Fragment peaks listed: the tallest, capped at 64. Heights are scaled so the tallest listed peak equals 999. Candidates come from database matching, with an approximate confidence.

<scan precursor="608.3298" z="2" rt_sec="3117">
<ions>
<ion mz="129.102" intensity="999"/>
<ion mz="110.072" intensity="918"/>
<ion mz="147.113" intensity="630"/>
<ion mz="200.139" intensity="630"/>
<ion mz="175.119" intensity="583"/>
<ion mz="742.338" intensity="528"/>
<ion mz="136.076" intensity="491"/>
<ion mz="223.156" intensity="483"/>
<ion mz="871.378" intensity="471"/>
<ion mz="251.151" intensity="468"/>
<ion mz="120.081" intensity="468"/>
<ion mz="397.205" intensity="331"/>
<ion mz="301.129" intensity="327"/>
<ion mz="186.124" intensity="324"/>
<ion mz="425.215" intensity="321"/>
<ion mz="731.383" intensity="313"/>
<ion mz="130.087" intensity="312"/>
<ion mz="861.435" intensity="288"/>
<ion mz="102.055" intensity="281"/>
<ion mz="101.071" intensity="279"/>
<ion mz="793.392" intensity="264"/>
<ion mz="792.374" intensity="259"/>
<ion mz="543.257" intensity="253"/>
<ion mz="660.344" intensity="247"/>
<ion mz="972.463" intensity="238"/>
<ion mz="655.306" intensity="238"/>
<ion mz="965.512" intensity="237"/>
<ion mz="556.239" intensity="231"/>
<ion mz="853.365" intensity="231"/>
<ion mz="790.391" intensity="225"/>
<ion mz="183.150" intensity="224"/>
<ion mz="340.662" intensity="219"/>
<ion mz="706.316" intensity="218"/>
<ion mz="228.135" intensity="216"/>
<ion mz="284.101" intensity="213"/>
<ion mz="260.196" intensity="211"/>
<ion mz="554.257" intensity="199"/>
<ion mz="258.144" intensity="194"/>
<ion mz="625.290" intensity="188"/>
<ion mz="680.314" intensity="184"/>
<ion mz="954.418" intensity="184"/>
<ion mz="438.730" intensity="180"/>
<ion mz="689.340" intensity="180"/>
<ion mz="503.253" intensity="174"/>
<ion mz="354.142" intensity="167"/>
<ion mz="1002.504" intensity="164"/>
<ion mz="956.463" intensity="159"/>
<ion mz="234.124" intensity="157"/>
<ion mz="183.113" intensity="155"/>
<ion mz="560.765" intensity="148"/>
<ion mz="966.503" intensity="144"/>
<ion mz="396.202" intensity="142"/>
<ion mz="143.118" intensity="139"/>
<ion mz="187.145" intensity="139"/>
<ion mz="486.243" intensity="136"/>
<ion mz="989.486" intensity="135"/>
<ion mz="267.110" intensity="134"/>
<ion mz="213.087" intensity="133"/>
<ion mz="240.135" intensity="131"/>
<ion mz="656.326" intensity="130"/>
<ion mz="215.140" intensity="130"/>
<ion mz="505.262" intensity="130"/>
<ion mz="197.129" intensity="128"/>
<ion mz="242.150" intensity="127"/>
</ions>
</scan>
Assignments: 102.055 = E immonium | 110.072 = H immonium | 129.102 = y1-H2O+ | 130.087 = y1-NH3+ | 136.076 = Y immonium | 147.113 = y1+ | 223.156 = a2+ | 251.151 = b2+ | 260.196 = y2+ | 340.662 = b5++ | 396.202 = b3-H2O+ | 397.205 = b6++ | 543.257 = internal LYHE | 680.314 = b5+ | 793.392 = b6+ | 956.463 = b7+ | 965.512 = y7+
Candidate: HLYHELYLK, 99%
Explained intensity: 38% | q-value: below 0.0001 | Observed mass: 1214.645 Da | Order not fixed by the main ion series: H1-L2, Y3-E5

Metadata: The sample under study is from Dreissena rostriformis bugensis. Digestive gland lysed in urea/thiourea/CHAPS buffer, sonicated, reduced, alkylated and trypsin-digested in solution; nano-LC on PepMap C18 (50 cm) with 170 min gradient; Q Exactive HF-X data-dependent acquisition, top 15. Sample conditions: material: digestive gland. enzyme=trypsin. Measured on Q Exactive HF-X.